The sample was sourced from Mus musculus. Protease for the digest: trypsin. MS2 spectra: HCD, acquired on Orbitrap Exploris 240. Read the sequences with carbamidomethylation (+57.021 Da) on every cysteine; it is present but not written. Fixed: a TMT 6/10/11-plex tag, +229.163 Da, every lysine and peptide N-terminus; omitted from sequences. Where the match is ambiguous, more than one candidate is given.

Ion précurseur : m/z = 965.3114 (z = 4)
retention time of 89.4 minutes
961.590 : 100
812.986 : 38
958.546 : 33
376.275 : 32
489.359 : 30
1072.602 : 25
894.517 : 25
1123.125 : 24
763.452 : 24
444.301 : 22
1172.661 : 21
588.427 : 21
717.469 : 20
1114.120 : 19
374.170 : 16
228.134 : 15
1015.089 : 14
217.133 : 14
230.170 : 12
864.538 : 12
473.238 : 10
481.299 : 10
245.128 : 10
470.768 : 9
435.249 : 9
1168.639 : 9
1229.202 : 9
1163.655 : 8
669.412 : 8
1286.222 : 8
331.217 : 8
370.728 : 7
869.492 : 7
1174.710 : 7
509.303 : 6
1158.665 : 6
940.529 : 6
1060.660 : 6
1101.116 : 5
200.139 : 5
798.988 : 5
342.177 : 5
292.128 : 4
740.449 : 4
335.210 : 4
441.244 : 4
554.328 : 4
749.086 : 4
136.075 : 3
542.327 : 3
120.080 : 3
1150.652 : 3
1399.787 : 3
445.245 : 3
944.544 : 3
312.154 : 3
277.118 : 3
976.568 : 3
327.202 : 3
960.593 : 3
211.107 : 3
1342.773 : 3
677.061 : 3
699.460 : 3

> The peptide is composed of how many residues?
28 amino acid residues.

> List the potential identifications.
TLPQAEALDKVYQIDTVINLNVPFEVIK (prob. 0.99)

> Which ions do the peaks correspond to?
imm. F (120.08) | imm. Y (136.08) | IN-CO internal (200.14) | PF-CO internal (217.13) | IN internal (228.13) | cleaved tag (230.17) | PF internal (245.13) | FE internal (277.12) | YQ internal (292.13) | VIN internal (327.20) | b1 (331.22) | NLN internal (342.18) | PFE internal (374.17) | y1 (376.28) | NLNV internal (441.24) | b2 (444.30) | VPFE internal (473.24) | y6++ (481.30) | y2 (489.36) | y3 (588.43) | b4 (669.41) | y4-H2O (699.46) | y4 (717.47) | b5 (740.45) | b10++ (763.45) | y12-NH3++ (798.99) | b11++ (812.99) | y5 (864.54) | b6 (869.49) | b12++ (894.52) | b7 (940.53) | b13++ (958.55) | y6 (961.59) | b14++ (1015.09) | y7 (1060.66) | b15++ (1072.60) | b16-H2O++ (1114.12) | b16++ (1123.13) | y18-NH3++ (1158.67) | b17-H2O++ (1163.66) | b9 (1168.64) | b17++ (1172.66) | y8 (1174.71) | b18++ (1229.20) | b19++ (1286.22) | b20++ (1342.77) | b21++ (1399.79)

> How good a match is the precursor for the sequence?
The calculated value is m/z 965.3113, and the resulting error is +0.1 ppm.

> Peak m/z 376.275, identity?
m/z 376.275 is assigned as y1, that is, the last residue (K), charge 1+.